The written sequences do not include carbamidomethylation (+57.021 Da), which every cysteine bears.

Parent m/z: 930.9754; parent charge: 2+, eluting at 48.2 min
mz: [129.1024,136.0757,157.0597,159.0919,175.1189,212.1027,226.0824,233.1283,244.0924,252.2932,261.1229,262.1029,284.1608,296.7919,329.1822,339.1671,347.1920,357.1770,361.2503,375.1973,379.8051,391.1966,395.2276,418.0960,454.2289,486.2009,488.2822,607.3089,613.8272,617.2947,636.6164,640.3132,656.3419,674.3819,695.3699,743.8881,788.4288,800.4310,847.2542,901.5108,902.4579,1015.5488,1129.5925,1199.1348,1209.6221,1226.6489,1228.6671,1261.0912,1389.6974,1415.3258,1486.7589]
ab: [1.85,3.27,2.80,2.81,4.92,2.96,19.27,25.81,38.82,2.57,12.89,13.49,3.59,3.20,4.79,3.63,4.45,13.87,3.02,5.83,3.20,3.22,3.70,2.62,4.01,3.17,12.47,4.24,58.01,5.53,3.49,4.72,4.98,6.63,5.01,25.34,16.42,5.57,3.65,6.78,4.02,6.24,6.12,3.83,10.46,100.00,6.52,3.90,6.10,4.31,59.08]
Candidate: SSSLPYPNNLNSVLAER - high
Modified residues: none | Precursor error: -0.8 ppm | Backbone bonds with an ion: 12 of 16 | Protein: Inhibitor of nuclear factor kappa-B kinase subunit beta (IKBKB, O14920) | Protein's organism: Homo sapiens | Measured neutral mass: 1859.936 Da
Ions assigned:
imm Y 136.08
b2-H2O 157.06
y1 175.12
int PN 212.10
int PY-CO 233.13
b3-H2O 244.09
int PY 261.12
b3 262.10
b4-H2O 357.18
y3 375.20
b5-H2O 454.23
y4 488.28
y11^2+ 613.83
b6-H2O 617.29
y6 674.38
y12^2+ 695.37
y13^2+ 743.89
y7 788.43
y14^2+ 800.43
y8 901.51
y9 1015.55
y10 1129.59
y11-NH3 1209.62
y11 1226.65
y12 1389.70
b14 1486.76

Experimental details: Species: Homo sapiens. These are HCD spectra.